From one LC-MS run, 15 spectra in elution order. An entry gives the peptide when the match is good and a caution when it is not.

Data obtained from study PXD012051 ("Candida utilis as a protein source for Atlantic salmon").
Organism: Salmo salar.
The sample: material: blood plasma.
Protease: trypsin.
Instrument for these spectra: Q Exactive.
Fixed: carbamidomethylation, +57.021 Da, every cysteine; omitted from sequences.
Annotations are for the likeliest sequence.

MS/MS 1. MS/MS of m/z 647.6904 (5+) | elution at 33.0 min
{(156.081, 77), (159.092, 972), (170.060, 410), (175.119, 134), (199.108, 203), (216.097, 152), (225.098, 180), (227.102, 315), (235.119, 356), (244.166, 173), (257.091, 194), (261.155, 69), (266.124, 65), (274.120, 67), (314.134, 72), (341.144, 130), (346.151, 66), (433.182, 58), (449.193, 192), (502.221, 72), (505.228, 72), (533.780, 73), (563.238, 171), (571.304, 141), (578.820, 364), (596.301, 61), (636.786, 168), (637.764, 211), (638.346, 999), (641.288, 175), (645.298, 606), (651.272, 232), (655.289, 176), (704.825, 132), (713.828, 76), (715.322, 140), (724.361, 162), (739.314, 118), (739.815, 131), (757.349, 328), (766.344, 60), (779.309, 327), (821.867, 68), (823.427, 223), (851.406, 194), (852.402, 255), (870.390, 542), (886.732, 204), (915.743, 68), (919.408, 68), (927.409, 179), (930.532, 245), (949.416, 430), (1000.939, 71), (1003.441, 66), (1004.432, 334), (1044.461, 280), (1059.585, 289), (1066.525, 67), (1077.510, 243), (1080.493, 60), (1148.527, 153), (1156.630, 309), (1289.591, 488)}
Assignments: none
Proposed peptide: none found

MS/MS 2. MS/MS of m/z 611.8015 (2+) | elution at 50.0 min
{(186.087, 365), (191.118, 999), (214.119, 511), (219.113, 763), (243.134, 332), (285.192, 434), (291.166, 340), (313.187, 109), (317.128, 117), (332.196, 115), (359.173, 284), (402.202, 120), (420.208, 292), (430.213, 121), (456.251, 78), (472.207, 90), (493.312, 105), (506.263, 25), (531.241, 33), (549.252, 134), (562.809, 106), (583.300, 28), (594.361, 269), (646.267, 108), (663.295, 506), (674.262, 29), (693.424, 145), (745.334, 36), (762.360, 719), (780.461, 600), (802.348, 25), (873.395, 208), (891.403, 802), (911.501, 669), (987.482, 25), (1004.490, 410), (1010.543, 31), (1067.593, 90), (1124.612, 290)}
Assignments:
291.166  y3
420.208  y4
549.252  y5
663.295  y6
762.360  y7
891.403  y8
1004.490  y9
219.113  b2
332.196  b3
402.202  y4-H2O
531.241  y5-H2O
646.267  y6-NH3
745.334  y7-NH3
873.395  y8-H2O
191.118  a2
214.119  internal VN
243.134  internal IE
Proposed peptide: AFIEVNEEGSK - near certain, 99%
Mods: none; Calculated monoisotopic mass: 1221.5877 Da; Matched intensity: 61%

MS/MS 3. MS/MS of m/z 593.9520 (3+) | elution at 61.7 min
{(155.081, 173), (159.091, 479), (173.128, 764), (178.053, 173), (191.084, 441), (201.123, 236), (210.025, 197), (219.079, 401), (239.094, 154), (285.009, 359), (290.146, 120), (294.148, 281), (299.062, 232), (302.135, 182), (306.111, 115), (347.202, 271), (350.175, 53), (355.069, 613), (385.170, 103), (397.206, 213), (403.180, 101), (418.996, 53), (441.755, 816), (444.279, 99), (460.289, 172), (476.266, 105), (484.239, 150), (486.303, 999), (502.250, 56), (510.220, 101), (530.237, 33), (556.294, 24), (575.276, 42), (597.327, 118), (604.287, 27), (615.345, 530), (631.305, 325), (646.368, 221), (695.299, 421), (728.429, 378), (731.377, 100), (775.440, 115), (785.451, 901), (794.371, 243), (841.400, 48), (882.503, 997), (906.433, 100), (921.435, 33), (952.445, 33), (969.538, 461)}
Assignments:
294.148  y2
510.220  y4
695.299  y6
794.371  y7
201.123  b2
403.180  b4
502.250  b5
615.345  b6
631.305  y6-CH4SO
385.170  b4-H2O
484.239  b5-H2O
597.327  b6-H2O
841.400  b8-NH3
173.128  a2
302.135  internal VSD
Proposed peptide: TVSDVLDQQVGQTDM(ox)K - near certain, 99%
Mods: oxidation on M15; Calculated monoisotopic mass: 1778.8356 Da; Matched intensity: 27%

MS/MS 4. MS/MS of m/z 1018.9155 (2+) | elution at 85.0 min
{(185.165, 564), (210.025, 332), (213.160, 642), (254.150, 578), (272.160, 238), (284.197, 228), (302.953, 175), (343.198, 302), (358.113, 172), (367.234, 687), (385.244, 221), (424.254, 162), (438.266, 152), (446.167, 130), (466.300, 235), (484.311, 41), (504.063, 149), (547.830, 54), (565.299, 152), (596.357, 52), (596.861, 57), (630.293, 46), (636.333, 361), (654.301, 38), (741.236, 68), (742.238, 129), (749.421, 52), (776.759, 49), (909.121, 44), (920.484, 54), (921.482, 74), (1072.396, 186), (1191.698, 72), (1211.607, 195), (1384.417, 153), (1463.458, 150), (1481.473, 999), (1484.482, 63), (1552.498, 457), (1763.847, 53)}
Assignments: none
Proposed peptide: unidentified

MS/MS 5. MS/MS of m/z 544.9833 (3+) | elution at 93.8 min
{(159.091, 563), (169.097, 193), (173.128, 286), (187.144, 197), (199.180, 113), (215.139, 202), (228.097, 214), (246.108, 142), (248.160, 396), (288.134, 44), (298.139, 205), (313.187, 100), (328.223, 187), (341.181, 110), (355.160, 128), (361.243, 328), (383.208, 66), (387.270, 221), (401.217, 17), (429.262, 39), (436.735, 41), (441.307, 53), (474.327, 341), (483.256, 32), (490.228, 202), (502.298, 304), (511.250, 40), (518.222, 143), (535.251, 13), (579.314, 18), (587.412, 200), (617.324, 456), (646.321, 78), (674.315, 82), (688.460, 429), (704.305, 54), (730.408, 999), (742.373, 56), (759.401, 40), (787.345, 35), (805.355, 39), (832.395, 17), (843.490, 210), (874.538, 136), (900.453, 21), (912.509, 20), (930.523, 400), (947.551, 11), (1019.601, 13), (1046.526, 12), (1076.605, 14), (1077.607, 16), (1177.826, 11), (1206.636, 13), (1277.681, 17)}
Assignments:
248.160  y2
361.243  y3
474.327  y4
587.412  y5
688.460  y6
874.538  y7
759.401  b7
1046.526  b9
429.262  y7-NH3^2
1076.605  y9-H2O
1206.636  y10-NH3
1277.681  y11-NH3
579.314  b6-NH3
742.373  b7-NH3
298.139  internal PAE
328.223  internal TII
355.160  internal PAEG
383.208  internal WTI-H2O
401.217  internal WTI
441.307  internal TIIL
518.222  internal PAEGY
704.305  internal PAEGYW
159.091  Imm-W
1077.607  y9-H2O iso1
Proposed peptide: LKPAEGYWTIILTK - very likely, 90%
Mods: none; Calculated monoisotopic mass: 1631.9287 Da; Matched intensity: 42%
Likely also present: SASILDDVLR/2 at m/z 544.80, with b3 246.108, y3 387.270, y4 502.298, y5 617.324, y6 730.408, y7 843.490, y8 930.523

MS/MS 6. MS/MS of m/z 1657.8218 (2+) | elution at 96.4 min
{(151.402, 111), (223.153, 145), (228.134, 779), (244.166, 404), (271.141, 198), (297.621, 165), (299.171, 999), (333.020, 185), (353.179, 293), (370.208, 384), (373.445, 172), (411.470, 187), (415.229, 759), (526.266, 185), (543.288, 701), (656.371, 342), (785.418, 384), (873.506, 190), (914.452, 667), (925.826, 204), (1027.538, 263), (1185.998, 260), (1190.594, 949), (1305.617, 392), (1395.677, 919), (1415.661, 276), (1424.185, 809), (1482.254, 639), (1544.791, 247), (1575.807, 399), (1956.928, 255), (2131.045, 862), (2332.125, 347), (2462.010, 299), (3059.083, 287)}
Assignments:
244.166  y2
415.229  y4
543.288  y5
656.371  y6
785.418  y7
914.452  y8
1027.538  y9
1190.594  y10
1305.617  y11
1575.807  y14
2131.045  y20
228.134  b2
299.171  b3
370.208  b4
526.266  y5-NH3
353.179  b4-NH3
271.141  internal QAA
Proposed peptide: VQAAVGPMTESLGQGQGQAAKDYIEELQGNPK - very likely, 90%
Mods: none; Calculated monoisotopic mass: 3313.6249 Da; Matched intensity: 61%

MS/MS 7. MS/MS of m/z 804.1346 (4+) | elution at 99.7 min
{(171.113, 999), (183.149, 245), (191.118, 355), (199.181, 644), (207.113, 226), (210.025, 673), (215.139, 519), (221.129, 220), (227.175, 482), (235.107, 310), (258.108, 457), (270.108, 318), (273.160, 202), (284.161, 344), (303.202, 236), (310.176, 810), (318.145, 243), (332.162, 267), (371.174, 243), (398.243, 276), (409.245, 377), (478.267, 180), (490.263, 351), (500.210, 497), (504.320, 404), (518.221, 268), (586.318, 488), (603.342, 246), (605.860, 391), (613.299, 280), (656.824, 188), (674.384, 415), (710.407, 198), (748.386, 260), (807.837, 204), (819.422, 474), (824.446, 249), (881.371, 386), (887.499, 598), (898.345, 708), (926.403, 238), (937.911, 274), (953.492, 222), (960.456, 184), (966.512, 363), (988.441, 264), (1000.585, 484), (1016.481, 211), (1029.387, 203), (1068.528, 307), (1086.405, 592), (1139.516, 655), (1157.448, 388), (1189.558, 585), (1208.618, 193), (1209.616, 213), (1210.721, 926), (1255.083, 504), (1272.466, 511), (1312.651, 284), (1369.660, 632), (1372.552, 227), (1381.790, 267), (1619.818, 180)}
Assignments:
310.176  y2
409.245  y3
710.407  y6
824.446  y7
953.492  y8
1068.528  y9
1312.651  y11
656.824  y11^2
1369.660  y12
1619.818  y14
1139.516  y19^2
171.113  b2
1016.481  y17-NH3^2
332.162  internal SLM
Proposed peptide: VAFSTSLMVNDEHYHLGPFDENTTVVYK - very likely, 90%
Mods: none; Calculated monoisotopic mass: 3212.5125 Da; Matched intensity: 23%

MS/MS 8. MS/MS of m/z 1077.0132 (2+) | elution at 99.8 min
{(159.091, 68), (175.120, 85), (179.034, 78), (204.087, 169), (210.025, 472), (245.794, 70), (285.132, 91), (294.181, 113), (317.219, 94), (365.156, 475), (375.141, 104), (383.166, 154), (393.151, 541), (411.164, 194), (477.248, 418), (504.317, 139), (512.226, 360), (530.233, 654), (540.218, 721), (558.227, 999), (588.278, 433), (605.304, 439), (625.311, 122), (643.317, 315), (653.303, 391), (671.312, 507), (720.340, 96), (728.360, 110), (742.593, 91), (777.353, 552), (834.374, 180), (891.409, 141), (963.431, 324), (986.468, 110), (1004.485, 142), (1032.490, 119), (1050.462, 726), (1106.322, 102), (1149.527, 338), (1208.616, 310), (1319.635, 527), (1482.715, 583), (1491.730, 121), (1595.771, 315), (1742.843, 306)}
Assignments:
317.219  y3
477.248  y4
605.304  y5
720.340  y6
777.353  y7
963.431  y8
1050.462  y9
1149.527  y10
1319.635  y12
1482.715  y13
1595.771  y14
1742.843  y15
411.164  b4
558.227  b5
671.312  b6
834.374  b7
891.409  b8
1004.485  b9
588.278  y5-NH3
393.151  b4-H2O
540.218  b5-H2O
653.303  b6-H2O
986.468  b9-H2O
383.166  a4
530.233  a5
643.317  a6
285.132  internal HF
159.091  Imm-W
Proposed peptide: EGSHFIYGIVSWGDQCGLK - near certain, 99%
Mods: only the fixed ones; Calculated monoisotopic mass: 2152.0048 Da; Matched intensity: 77%

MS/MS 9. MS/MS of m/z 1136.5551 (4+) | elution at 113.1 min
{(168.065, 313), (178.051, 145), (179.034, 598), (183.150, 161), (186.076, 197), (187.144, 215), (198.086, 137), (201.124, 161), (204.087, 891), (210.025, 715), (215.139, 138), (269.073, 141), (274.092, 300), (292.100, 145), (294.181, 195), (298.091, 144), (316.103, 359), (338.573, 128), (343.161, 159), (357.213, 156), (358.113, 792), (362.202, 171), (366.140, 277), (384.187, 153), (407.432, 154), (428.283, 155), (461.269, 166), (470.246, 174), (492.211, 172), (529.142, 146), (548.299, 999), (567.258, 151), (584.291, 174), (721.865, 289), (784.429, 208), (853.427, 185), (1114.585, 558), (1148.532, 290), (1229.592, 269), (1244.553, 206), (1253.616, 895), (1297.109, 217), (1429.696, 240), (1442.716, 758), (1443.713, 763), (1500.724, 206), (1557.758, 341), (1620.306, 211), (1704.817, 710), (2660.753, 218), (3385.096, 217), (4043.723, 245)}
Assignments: none
Proposed peptide: unknown

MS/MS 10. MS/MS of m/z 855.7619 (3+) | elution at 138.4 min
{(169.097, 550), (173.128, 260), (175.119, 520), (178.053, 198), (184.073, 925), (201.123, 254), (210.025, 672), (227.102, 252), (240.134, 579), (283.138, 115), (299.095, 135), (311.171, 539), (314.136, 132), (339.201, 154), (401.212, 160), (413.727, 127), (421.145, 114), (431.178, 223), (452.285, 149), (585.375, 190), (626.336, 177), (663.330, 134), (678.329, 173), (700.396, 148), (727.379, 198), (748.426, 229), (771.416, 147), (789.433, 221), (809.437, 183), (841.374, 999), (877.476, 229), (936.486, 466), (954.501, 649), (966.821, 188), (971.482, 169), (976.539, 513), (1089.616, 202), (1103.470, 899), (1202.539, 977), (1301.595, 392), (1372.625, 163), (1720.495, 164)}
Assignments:
175.119  y1
401.212  y3
678.329  y5
841.374  y6
1103.470  y8
1202.539  y9
1301.595  y10
1372.625  y11
727.379  b7
954.501  b9
311.171  b3-H2O
809.437  b8-NH3
936.486  b9-H2O
169.097  internal PA
173.128  internal IS-CO
201.123  internal IS
227.102  internal PE
240.134  internal PAA
Proposed peptide: QISPMGLVQPAAAVVFDYYNPER - very likely, 90%
Mods: none; Calculated monoisotopic mass: 2564.2733 Da; Matched intensity: 59%

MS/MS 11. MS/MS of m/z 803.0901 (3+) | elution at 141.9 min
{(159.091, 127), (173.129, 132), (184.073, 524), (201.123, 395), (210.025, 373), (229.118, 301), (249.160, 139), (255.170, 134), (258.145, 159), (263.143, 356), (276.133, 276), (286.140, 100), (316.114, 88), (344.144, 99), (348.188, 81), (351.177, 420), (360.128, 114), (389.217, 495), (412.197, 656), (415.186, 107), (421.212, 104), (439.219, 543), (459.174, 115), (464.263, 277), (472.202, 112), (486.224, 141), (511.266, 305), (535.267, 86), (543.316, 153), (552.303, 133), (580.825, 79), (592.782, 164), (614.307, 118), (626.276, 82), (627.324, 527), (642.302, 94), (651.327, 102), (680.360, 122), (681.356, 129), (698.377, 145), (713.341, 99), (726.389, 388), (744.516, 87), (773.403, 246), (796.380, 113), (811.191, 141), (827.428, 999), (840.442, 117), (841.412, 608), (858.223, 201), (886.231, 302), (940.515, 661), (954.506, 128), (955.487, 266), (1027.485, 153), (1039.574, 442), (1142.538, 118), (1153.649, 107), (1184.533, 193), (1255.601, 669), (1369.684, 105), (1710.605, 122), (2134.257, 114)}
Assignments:
439.219  y3
552.303  y4
680.360  y5
827.428  y6
940.515  y7
1039.574  y8
351.177  b3
464.263  b4
627.324  b5
726.389  b6
841.412  b7
421.212  b7^2
954.506  b8
535.267  b9^2
592.782  b10^2
1255.601  b11
258.145  y2-H2O
201.123  internal DI-CO
229.118  internal DI
276.133  internal FQ
344.144  internal DID
389.217  internal IFQ
459.174  internal DIDD
Proposed peptide: VNHLYVDIDDALVIFQLYEK - near certain, 99%
Mods: none; Calculated monoisotopic mass: 2406.2471 Da; Matched intensity: 54%

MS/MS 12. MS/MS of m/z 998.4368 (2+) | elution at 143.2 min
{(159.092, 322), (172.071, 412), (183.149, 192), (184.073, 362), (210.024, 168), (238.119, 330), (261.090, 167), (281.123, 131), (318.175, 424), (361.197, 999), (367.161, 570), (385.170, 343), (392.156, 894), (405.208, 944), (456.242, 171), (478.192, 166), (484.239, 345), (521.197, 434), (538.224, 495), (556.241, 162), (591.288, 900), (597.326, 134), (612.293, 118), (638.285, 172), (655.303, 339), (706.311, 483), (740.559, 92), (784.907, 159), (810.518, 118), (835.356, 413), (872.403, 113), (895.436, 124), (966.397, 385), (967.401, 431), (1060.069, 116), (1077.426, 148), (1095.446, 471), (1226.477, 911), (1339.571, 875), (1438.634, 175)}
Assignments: none
Proposed peptide: none found

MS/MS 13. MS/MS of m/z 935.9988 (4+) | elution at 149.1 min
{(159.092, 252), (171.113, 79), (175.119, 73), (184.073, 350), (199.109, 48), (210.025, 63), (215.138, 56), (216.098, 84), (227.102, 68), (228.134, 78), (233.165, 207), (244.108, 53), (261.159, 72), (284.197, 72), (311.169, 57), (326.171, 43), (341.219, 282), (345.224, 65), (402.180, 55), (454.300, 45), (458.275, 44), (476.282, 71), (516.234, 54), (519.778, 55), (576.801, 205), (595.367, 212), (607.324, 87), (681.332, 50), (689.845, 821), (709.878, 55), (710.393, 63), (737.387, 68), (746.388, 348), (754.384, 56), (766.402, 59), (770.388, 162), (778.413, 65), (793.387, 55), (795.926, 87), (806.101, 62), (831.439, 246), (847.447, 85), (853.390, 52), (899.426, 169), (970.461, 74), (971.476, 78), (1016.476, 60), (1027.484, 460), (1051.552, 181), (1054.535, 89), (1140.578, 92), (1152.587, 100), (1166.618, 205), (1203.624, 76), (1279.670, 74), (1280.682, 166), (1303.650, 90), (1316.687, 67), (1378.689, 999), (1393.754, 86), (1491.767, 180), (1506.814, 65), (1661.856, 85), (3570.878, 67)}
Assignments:
175.119  y1
345.224  y3
595.367  y5
710.393  y6
847.447  y7
1051.552  y9
1152.587  y10
576.801  y10^2
1378.689  y12
689.845  y12^2
1491.767  y13
746.388  y13^2
795.926  y14^2
1661.856  y15
831.439  y15^2
1166.618  y21^2
261.159  b2
681.332  y12-NH3^2
737.387  y13-H2O^2
233.165  a2
171.113  internal GL
199.109  internal PE-CO
227.102  internal PE
228.134  internal LN
244.108  internal GW
284.197  internal LAV
341.219  internal LLN
454.300  internal LLNL
159.092  Imm-W
Proposed peptide: LFAGLPHM(ox)WLLNLGWNSLAVLPETGFHDLHGLR - likely, 80%; or LFAGLPHMWLLNLGW(ox)NSLAVLPETGFHDLHGLR - long shot, 10%

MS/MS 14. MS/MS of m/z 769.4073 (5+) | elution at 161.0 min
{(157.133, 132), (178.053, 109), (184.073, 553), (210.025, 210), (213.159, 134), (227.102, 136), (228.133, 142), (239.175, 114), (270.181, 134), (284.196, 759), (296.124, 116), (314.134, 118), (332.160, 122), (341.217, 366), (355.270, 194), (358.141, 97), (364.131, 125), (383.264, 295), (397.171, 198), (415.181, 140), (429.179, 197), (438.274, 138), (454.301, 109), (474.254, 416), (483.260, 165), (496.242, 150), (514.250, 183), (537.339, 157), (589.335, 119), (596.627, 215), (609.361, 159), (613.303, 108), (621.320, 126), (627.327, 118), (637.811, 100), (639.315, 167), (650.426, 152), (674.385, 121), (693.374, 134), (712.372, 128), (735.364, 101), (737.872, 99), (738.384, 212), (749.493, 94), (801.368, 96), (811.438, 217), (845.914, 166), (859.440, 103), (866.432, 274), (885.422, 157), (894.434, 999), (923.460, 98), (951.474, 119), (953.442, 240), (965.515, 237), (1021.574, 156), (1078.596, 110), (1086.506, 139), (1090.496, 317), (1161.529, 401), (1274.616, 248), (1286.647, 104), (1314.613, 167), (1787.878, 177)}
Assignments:
474.254  y4
621.320  y5
735.364  y6
953.442  y8
1090.496  y9
1161.529  y10
1274.616  y11
637.811  y11^2
737.872  y13^2
845.914  y15^2
1787.878  y16
894.434  y16^2
596.627  y16^3
284.196  b3
383.264  b4
609.361  b6
811.438  b8
885.422  y16-H2O^2
157.133  a2
355.270  a4
213.159  internal VL
227.102  internal PE
228.133  internal VQ
270.181  internal AVV
296.124  internal PSE-H2O
314.134  internal PSE
341.217  internal QVL
358.141  internal PEM
415.181  internal PSET
429.179  internal PEMA
514.250  internal PSETV
Proposed peptide: LAVVPEMAPVVQVLVYSM(ox)LPSETVIAHSMNFPTEK - very likely, 85%; or LAVVPEM(ox)APVVQVLVYSMLPSETVIAHSMNFPTEK - long shot, 5%
Mods: oxidation on M18; Calculated monoisotopic mass: 3841.9708 Da; Matched intensity: 59%

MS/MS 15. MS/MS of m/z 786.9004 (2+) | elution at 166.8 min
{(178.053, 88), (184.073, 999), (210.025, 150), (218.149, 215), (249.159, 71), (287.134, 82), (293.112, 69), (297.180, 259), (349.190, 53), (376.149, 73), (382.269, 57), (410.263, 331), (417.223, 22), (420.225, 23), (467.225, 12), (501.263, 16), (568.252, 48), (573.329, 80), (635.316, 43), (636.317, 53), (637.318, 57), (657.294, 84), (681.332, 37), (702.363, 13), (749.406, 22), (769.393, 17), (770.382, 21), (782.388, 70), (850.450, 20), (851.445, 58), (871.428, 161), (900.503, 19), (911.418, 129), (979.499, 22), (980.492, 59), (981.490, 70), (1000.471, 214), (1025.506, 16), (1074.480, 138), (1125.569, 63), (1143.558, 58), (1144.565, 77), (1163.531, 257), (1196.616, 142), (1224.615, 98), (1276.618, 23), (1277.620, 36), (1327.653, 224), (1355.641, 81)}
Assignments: none
Proposed peptide: no reliable match